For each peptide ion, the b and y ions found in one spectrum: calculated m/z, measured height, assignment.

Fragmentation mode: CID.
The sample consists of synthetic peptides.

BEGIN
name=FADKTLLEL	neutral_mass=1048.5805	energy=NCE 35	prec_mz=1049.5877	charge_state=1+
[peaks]
334.140:1.0% [b3]
462.235:5.0% [b4]
563.282:12.0% [b5]
676.366:25.0% [b6]
716.455:5.0% [y6]
789.451:85.0% [b7]
831.482:5.0% [y7]
902.519:1.0% [y8]
918.493:100.0% [b8]
END

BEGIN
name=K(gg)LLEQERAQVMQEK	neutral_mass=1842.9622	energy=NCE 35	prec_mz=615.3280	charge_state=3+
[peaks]
276.155:2.0% [y2]
299.682:2.0% [b4++]
356.229:14.0% [b2]
404.214:2.0% [y3]
469.313:17.0% [b3]
495.263:8.0% [y8++]
506.283:3.0% [b7++]
535.254:7.0% [y4]
541.801:2.0% [b8++]
559.785:6.0% [y9++]
598.356:10.0% [b4]
605.831:7.0% [b9++]
623.814:13.0% [y10++]
634.323:5.0% [y5]
655.365:4.0% [b10++]
688.335:35.0% [y11++]
720.885:5.0% [b11++]
726.414:3.0% [b5]
744.877:100.0% [y12++]
762.381:2.0% [y6]
784.914:6.0% [b12++]
801.419:18.0% [y13++]
833.419:3.0% [y7]
849.436:8.0% [b13++]
855.457:3.0% [b6]
END

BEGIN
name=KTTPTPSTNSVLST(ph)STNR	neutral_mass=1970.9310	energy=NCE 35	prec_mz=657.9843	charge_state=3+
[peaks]
214.629:1.0% [b4++]
230.150:3.0% [b2]
239.124:2.0% [y4++]
289.162:16.0% [y2]
329.631:5.0% [y5++]
331.198:9.0% [b3]
357.195:3.0% [b7++]
373.147:13.0% [y6++]
390.210:40.0% [y3]
407.719:3.0% [b8++]
428.250:4.0% [b4]
429.689:47.0% [y7++]
464.740:4.0% [b9++]
477.242:23.0% [y4]
479.224:10.0% [y8++]
508.256:15.0% [b10++]
522.740:8.0% [y9++]
529.298:40.0% [b5]
557.791:87.0% [b11++]
579.761:6.0% [y10++]
614.333:100.0% [b12++]
626.351:32.0% [b6]
630.285:33.0% [y11++]
673.801:3.0% [y12++]
713.383:10.0% [b7]
722.327:24.0% [y13++]
745.288:78.0% [y6]
748.356:5.0% [b14++]
791.872:22.0% [b15++]
814.430:6.0% [b8]
821.378:12.0% [y15++]
842.396:23.0% [b16++]
858.372:90.0% [y7]
871.901:8.0% [y16++]
899.417:16.0% [b17++]
922.425:3.0% [y17++]
928.473:5.0% [b9]
957.440:8.0% [y8]
1015.505:10.0% [b10]
1044.472:2.0% [y9]
1114.574:23.0% [b11]
1158.515:2.0% [y10]
1227.658:4.0% [b12]
1443.648:1.0% [y13]
END

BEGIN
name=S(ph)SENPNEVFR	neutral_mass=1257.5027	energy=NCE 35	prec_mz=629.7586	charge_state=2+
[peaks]
255.038:9.0% [b2]
322.187:26.0% [y2]
381.201:8.0% [y6++]
384.080:18.0% [b3]
421.256:28.0% [y3]
438.222:23.0% [y7++]
498.123:42.0% [b4]
502.743:13.0% [y8++]
546.259:3.0% [y9++]
550.298:7.0% [y4]
595.176:12.0% [b5]
664.341:3.0% [y5]
709.219:5.0% [b6]
761.394:100.0% [y6]
838.261:12.0% [b7]
875.437:62.0% [y7]
937.330:9.0% [b8]
1004.480:3.0% [y8]
1084.398:6.0% [b9]
END

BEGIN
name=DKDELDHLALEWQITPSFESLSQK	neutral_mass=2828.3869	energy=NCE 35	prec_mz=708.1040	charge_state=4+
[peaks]
362.203:3.0% [y3]
475.287:2.0% [y4]
483.730:2.0% [b8++]
489.237:5.0% [b12+++]
511.761:48.0% [y9++]
519.249:2.0% [b9++]
531.923:11.0% [b13+++]
562.320:21.0% [y5]
575.791:2.0% [b10++]
603.300:100.0% [b15+++]
618.827:2.0% [y11++]
635.651:2.0% [b16+++]
640.312:12.0% [b11++]
664.662:3.0% [b17+++]
682.856:1.0% [y12++]
691.362:5.0% [y6]
733.352:8.0% [b12++]
756.699:3.0% [b19+++]
785.709:2.0% [b20+++]
797.381:49.0% [b13++]
823.404:2.0% [b21+++]
824.420:2.0% [y21+++]
838.430:5.0% [y7]
840.417:2.0% [y14++]
852.415:2.0% [b22+++]
853.369:1.0% [b7]
853.923:43.0% [b14++]
862.762:1.0% [y22+++]
896.959:4.0% [y15++]
904.447:47.0% [b15++]
905.461:18.0% [y23+++]
925.463:4.0% [y8]
932.478:1.0% [y16++]
996.489:2.0% [b17++]
1022.515:41.0% [y9]
1070.023:1.0% [b18++]
1123.563:7.0% [y10]
1178.061:1.0% [b20++]
1236.647:2.0% [y11]
END

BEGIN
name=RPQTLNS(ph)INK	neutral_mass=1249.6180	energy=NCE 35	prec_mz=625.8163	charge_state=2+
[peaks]
254.161:100.0% [b2]
261.156:28.0% [y2]
298.679:1.0% [b5++]
355.701:2.0% [b6++]
374.240:22.0% [y3]
382.220:9.0% [b3]
435.210:2.0% [y7++]
439.200:5.0% [b7++]
483.267:7.0% [b4]
495.742:14.0% [b8++]
499.239:29.0% [y8++]
541.238:19.0% [y4]
547.766:22.0% [y9++]
552.763:10.0% [b9++]
596.352:28.0% [b5]
655.281:9.0% [y5]
710.394:16.0% [b6]
768.365:5.0% [y6]
869.413:26.0% [y7]
877.393:3.0% [b7]
990.477:14.0% [b8]
997.471:12.0% [y8]
1094.524:5.0% [y9]
1104.520:18.0% [b9]
END

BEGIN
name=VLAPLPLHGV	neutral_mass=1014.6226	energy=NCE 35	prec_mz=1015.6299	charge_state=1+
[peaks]
312.167:13.0% [y3]
381.250:2.0% [b4]
425.251:2.0% [y4]
494.334:6.0% [b5]
522.303:86.0% [y5]
591.386:7.0% [b6]
635.388:3.0% [y6]
704.471:67.0% [b7]
732.440:100.0% [y7]
803.477:38.0% [y8]
841.529:81.0% [b8]
898.551:28.0% [b9]
916.561:12.0% [y9]
END

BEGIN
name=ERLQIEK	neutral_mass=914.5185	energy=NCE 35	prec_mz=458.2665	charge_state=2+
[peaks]
147.113:18.0% [y1]
259.153:3.0% [y4++]
276.155:11.0% [y2]
286.151:6.0% [b2]
320.692:4.0% [b5++]
385.214:3.0% [b6++]
389.239:11.0% [y3]
393.745:74.0% [y6++]
399.235:3.0% [b3]
517.298:2.0% [y4]
527.294:26.0% [b4]
630.382:10.0% [y5]
640.378:58.0% [b5]
769.420:100.0% [b6]
786.483:2.0% [y6]
END